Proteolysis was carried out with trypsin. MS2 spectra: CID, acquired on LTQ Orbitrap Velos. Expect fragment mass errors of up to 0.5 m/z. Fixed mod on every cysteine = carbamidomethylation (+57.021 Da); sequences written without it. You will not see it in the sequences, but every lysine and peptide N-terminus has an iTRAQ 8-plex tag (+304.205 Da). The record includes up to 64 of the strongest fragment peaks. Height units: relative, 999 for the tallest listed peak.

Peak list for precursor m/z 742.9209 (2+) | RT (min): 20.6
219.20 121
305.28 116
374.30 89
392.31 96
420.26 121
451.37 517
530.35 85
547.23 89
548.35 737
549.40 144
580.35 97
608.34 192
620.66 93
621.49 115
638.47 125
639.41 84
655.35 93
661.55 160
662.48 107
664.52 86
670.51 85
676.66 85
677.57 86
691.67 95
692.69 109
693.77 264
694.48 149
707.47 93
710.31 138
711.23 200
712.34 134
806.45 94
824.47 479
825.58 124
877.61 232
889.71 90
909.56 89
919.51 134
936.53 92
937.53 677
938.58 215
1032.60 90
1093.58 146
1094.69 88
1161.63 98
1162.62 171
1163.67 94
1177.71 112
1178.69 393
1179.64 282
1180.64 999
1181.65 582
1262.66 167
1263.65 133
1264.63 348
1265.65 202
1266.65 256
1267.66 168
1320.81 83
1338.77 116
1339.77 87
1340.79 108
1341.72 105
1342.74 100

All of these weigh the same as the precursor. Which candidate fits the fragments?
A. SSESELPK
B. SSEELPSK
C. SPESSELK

A
Matched b and y fragment ions: 10 for A, 7 for B and 5 for C.

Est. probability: 99%
Annotated peaks: y2 548.35, y3 661.55, y5 877.61, y7 1093.58, b1 392.31, b3 608.34, b5 824.47, b6 937.53, y2-H2O 530.35, b5-H2O 806.45, b6-H2O 919.51, a3 580.35, a6 909.56, y1 or a2 451.37, y2 13C 549.40, b5 13C 825.58, b6 13C 938.58, y7 13C 1094.69